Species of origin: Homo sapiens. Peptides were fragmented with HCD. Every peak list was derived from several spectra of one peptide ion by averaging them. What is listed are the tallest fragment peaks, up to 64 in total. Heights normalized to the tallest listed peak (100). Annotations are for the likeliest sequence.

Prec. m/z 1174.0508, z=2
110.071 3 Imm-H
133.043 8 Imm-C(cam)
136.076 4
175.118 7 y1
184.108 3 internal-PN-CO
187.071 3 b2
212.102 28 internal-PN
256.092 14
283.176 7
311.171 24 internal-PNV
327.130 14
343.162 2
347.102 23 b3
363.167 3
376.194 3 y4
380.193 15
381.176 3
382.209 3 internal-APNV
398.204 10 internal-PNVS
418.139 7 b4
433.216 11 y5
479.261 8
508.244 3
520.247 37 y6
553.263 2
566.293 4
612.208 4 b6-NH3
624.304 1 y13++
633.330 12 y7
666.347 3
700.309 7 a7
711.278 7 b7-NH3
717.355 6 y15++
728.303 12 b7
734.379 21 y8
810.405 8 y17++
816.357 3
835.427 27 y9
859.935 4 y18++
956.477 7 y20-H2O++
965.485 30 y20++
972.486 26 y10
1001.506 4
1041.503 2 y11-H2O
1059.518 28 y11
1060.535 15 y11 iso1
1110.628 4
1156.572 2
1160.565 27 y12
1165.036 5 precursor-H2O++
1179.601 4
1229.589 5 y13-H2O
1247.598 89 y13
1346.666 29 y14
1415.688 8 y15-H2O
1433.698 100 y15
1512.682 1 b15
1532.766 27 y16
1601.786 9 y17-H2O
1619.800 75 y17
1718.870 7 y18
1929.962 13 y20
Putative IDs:
#1 GEC(cam)APNVSVSVSTSHTTISGGGSR, very high, 99%
Chemical formula: C93H155N31O38S
Theoretical neutral mass: 2346.0870 Da
From protein: Keratin, type II cytoskeletal 1 (KRT1, P04264)
Residues: 495-518
Order not fixed by the main ion series: G1-E2, P5-N6, G21-S23